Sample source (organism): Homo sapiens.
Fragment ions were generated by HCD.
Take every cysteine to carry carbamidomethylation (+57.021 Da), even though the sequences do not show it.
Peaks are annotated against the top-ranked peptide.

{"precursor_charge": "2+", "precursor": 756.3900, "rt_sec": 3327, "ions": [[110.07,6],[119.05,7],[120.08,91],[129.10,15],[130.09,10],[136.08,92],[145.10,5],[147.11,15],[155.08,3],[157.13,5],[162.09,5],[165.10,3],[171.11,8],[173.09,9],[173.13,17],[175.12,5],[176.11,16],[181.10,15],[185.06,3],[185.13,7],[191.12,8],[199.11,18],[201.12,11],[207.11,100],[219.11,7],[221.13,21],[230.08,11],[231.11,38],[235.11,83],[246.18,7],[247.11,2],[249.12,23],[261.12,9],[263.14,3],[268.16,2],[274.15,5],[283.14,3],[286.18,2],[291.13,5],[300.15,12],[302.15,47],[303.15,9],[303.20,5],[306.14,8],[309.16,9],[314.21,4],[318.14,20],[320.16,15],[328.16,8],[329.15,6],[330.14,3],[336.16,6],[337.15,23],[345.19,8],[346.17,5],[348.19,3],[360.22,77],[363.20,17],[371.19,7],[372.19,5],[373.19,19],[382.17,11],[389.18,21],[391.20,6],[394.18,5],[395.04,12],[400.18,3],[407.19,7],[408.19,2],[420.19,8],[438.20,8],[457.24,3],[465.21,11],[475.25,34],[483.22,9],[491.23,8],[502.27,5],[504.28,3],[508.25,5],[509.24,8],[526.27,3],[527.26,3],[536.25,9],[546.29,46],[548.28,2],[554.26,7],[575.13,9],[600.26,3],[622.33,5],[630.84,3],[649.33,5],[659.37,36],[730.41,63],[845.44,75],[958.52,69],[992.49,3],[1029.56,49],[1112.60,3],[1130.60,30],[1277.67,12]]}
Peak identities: y1 at 147.11, y2 at 246.18, y3 at 303.20, y4 at 360.22, y5 at 475.25, y6 at 546.29, y7 at 659.37, y8 at 730.41, y9 at 845.44, y10 at 958.52, y11 at 1029.56, y12 at 1130.60, y13 at 1277.67, b2 at 235.11, b3 at 382.17, b4 at 483.22, b5 at 554.26, y1-H2O at 129.10, y1-NH3 at 130.09, y3-NH3 at 286.18, y5-H2O at 457.24, b4-H2O at 465.21, b5-H2O at 536.25, b6-H2O at 649.33, a2 at 207.11, a5 at 526.27, int. TA-CO at 145.10, int. TA-H2O at 155.08, int. AL-CO at 157.13, int. TA at 173.09, int. AL at 185.13, int. AF-CO at 191.12, int. AF at 219.11, int. FT-CO at 221.13, int. DGG at 230.08, int. FT-H2O at 231.11, int. FT at 249.12, int. ALD at 300.15, int. AFT-H2O at 302.15, int. AFT at 320.16, int. DGGV at 329.15, int. ALDA at 371.19, int. AFTA at 391.20, imm F at 120.08, imm Y at 136.08
Assignment: YAFTALDALADGGVK
Certainty: 99%
Protein's organism: Homo sapiens
Stretches of unproven order: Y1-A2